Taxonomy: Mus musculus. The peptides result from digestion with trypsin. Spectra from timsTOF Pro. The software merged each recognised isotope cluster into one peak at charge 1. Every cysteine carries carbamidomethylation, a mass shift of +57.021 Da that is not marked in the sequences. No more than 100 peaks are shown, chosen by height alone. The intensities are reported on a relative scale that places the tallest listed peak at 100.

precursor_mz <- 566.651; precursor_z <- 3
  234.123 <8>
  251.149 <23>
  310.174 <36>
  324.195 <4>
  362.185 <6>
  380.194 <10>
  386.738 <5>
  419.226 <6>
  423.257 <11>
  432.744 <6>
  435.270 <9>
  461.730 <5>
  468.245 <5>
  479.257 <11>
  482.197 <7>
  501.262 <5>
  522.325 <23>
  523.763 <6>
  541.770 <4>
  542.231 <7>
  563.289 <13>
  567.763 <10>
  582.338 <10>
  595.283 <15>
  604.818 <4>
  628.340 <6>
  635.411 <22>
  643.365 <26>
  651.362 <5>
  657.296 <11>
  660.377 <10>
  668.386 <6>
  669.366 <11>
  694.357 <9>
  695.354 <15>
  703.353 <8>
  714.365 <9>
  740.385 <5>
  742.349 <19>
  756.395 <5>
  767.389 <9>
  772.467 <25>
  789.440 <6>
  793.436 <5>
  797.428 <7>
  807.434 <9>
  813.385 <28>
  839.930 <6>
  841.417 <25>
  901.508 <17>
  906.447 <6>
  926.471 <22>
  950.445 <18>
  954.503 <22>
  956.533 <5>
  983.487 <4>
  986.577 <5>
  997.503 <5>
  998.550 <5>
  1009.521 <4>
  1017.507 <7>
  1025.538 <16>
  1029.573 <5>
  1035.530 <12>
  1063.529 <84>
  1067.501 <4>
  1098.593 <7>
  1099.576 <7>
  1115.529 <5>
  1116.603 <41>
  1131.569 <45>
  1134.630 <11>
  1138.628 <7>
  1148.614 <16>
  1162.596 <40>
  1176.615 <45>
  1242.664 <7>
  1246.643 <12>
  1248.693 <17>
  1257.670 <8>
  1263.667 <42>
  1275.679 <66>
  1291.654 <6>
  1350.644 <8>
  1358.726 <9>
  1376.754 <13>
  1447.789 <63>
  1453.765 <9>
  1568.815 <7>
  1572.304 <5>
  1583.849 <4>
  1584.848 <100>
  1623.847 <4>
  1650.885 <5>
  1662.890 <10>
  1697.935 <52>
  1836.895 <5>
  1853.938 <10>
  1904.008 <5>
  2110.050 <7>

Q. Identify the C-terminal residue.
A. It is lysine (K).

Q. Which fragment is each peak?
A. 1584.848 is y13, 1063.529 is b9, 1275.679 is b11, 1447.789 is y12, 1697.935 is precursor, 1176.615 is b10, 1263.667 is y10, 1116.603 is y9, 310.174 is y2, 772.467 is y6, 251.149 is b2, 522.325 is y4, 635.411 is y5, 926.471 is b8, 901.508 is y7, 1148.614 is a10, 1376.754 is y11, 1246.643 is y10-NH3, 1035.530 is a9, 669.366 is b6, 423.257 is y3, 479.257 is int EHLV, 582.338 is b5, 380.194 is int EHL, 435.270 is b4, 1257.670 is b11-H2O, 1099.576 is y9-NH3, 797.428 is b7, 482.197 is int SQEH, 1098.593 is y9-H2O, 419.226 is int ALFS, 1029.573 is y8, 651.362 is b6-H2O, 386.738 is y6(2+)

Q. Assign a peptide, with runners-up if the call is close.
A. LHALFSQEHLVIYK, confident, 99%

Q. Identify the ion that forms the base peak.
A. The identity of the m/z 1584.848 peak is y13: the last 13 residues (HALFSQEHLVIYK), charge 1+.

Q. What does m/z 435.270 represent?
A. m/z 435.270 represents b4, namely the first 4 residues (LHAL), charge 1+.

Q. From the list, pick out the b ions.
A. b2, b4, b5, b6, b7, b8, b9, b10 and b11.